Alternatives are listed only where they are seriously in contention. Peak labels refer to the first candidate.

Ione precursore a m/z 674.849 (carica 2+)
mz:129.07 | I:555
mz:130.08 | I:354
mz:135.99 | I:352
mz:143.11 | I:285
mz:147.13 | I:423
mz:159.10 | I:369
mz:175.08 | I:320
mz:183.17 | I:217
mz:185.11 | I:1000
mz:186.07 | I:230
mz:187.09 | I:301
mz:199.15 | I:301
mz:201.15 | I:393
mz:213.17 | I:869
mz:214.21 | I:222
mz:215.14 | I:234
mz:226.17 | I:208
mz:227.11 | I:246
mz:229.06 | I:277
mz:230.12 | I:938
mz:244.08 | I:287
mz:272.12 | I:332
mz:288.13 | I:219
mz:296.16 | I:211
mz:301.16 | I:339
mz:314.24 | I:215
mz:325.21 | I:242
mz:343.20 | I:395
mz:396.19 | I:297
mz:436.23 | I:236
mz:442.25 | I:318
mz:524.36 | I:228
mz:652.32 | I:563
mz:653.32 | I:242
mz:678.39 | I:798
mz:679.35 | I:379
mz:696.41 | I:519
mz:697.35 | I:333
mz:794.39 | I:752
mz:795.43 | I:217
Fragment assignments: a2 = 185.11 | b2 = 213.17 | y8 = 794.39 | b6 = 652.32 | y1-H2O = 129.07 | y8-H3PO4 = 696.41 | y1 = 147.13 | y3 = 301.16 | b4 = 442.25 | b6 isotope = 653.32 | y8 isotope = 795.43 | b3 = 314.24 | b3-H2O = 296.16
Suggested sequence: VITQIPGATS(+79.97)PGK (prob. 0.55); or VITQIPGAT(+79.97)SPGK (prob. 0.45)
The doubt is over which residue is modified.
Source protein: G protein-regulated inducer of neurite outgrowth 1 (Gprin1, Q3UNH4)
Protein's organism: Mus musculus
Observed mass: 1347.683 Da

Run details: Biological source: Mus musculus. Mass spectrometer: Orbitrap Fusion Lumos. Low-resolution MS/MS; allow 0.5 m/z on fragment masses.